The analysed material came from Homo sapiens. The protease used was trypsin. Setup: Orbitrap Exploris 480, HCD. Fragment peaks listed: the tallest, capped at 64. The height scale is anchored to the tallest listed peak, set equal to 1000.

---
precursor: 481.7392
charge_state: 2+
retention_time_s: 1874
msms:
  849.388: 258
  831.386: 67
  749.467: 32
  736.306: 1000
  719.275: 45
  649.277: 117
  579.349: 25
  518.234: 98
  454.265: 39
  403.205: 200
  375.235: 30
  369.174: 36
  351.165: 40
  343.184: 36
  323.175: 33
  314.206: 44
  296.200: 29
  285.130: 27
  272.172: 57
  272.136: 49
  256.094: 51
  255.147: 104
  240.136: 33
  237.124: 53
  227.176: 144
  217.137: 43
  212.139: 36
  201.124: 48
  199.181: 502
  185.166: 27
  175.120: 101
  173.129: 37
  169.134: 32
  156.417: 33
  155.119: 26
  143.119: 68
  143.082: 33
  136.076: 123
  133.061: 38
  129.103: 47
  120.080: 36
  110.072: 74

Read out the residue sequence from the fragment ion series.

A neutral mass of 961.464 Da follows from the precursor at m/z 481.7392 with charge 2+.

y series, C-terminal end first, starting from the mass of water plus a proton (19.018):
y1 175.120: +156.102 = R
y3 403.205: +228.085 = tentatively M + P, or N + N, order unknown
y4 518.234: +115.029 = D
y5 649.277: +131.043 = M
y6 736.306: +87.029 = S
y7 849.388: +113.082 = L/I
Spacing between the final y ion and MH+: 113.08 = L/I

Here is the b series, read from the N-terminus and starting from a proton (1.007):
b2 227.176: +226.169 = maybe L/I + L/I
b3 314.206: +87.030 = S

These steps get as far as LLSMD[228.085]R, leaving the gaps open. Mass does not tell L from I, so L stands for either.

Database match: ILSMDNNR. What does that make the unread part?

Gap 228.085 -> NN (228.086)
Total: 961.465 Da calculated, 961.464 Da from the precursor.

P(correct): 0.99
Peak labels:
173.13  internal LS-CO
175.12  y_1
199.18  a_2
201.12  internal LS
227.18  b_2
272.14  y_2-NH3
296.20  b_3-H2O
314.21  b_3
403.21  y_3
518.23  y_4
649.28  y_5
719.28  y_6-NH3
736.31  y_6
831.39  y_7-H2O
849.39  y_7